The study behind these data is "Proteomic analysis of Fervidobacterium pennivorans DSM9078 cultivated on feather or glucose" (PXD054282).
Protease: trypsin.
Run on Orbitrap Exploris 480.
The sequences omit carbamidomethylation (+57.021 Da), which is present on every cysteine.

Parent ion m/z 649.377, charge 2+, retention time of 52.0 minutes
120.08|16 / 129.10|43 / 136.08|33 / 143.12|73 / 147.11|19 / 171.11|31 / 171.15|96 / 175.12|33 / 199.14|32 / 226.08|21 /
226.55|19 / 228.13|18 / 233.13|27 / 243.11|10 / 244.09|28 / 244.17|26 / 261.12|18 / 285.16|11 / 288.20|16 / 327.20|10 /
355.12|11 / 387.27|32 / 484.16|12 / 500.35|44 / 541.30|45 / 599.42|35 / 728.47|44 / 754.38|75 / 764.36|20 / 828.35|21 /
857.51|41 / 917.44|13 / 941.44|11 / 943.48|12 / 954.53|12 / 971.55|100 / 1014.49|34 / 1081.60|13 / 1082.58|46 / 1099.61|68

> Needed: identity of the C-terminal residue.
R, that is, arginine.

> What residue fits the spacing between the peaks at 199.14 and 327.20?
The residue mass of glutamine (Q) is 128.06, which matches the gap of 128.06.

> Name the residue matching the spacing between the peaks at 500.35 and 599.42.
The gap comes to 99.07. The residue that fits is valine (V), residue mass 99.07.

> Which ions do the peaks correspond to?
y1 (175.12), y2 (288.20), y3 (387.27), y4 (500.35), y5 (599.42), y6 (728.47), y7 (857.51), y8 (971.55), y9 (1099.61), b2 (199.14), b3 (327.20), y8-NH3 (954.53), y9-H2O (1081.60), y9-NH3 (1082.58), y9-H2O^2 (541.30), a2 (171.15), internal-NE-H2O (226.08), internal-VQ (228.13), internal-QN (243.11), internal-NE (244.09)

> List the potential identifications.
VVQNEEVIVIR
Assignment confidence: high, 99%